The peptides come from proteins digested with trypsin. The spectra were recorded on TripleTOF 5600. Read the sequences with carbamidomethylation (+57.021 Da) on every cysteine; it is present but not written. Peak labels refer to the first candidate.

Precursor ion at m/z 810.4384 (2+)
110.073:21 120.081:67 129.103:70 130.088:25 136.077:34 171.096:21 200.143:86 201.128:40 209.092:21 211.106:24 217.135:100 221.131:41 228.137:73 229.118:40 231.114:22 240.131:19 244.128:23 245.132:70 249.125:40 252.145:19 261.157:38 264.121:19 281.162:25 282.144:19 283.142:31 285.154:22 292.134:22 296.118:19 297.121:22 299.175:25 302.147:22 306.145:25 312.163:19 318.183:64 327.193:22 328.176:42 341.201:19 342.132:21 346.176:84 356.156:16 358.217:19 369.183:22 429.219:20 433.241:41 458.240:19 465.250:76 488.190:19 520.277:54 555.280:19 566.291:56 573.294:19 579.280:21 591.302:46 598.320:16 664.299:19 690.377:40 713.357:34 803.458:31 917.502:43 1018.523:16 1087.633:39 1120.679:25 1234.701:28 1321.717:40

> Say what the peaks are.
120.081 imm(F), 129.103 y1-H2O, 130.088 y1-NH3, 200.143 a2, 211.106 b2-NH3, 228.137 b2, 281.162 b3-H2O, 282.144 b3-NH3, 299.175 b3, 306.145 int ASF, 318.183 int FGL, 369.183 b4-NH3, 433.241 y5, 520.277 y6, 573.294 y7-H2O, 591.302 y7, 690.377 y8, 803.458 y9, 917.502 y10, 1234.701 y13, 1321.717 y14

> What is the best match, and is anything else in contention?
NLASFGLNLVASGGTAK (almost certain, 99%)

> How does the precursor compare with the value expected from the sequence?
That is an error of -3.5 ppm, since the calculated m/z is 810.4412.

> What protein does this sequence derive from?
Bifunctional purine biosynthesis protein ATIC (ATIC, U3KMZ3), residues 23 to 39.